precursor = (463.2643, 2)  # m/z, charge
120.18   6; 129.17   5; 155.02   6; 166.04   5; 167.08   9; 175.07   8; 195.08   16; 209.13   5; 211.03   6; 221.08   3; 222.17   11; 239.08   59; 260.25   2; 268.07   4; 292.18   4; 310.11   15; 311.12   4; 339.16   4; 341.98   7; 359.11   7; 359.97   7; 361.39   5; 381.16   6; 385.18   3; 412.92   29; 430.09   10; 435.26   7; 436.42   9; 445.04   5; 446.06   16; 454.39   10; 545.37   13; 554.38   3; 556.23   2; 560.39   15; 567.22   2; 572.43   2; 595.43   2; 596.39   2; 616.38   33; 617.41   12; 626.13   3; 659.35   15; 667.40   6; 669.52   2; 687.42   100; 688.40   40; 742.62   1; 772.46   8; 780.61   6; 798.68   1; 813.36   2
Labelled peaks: {"y1": 175.07, "y3": 359.11, "y6": 687.42, "y7^2": 412.92, "b2": 239.08, "b5": 567.22, "y6-H2O": 669.52, "b2-H2O": 221.08, "a2": 211.03, "precursor-H2O^2": 454.39, "y6 iso1": 688.40}
Assignment: THSLKSPR
How sure: 0.85
Modifications: none
Chemical formula: C39H68N14O12
Mass error: -0.1 ppm
Intensity explained: 47%
Bond coverage: 4 of 7
From protein: Glutamate receptor ionotropic, NMDA 2A (GRIN2A, Q12879)
Location: 1043-1050
Protein's organism: Homo sapiens
Residues the ladder does not order: S3-K5, S6-P7

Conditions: The sample material stems from Homo sapiens. The sample: material: recombinant APP751 protein, in vitro kinase reaction; treatment: LRRK2 wild-type full-length kinase assay; extract: in-gel digest (SDS-PAGE). Protein cleavage by trypsin. Mass spectrometer: Orbitrap Fusion. Low-resolution MS/MS; allow 0.5 m/z on fragment masses.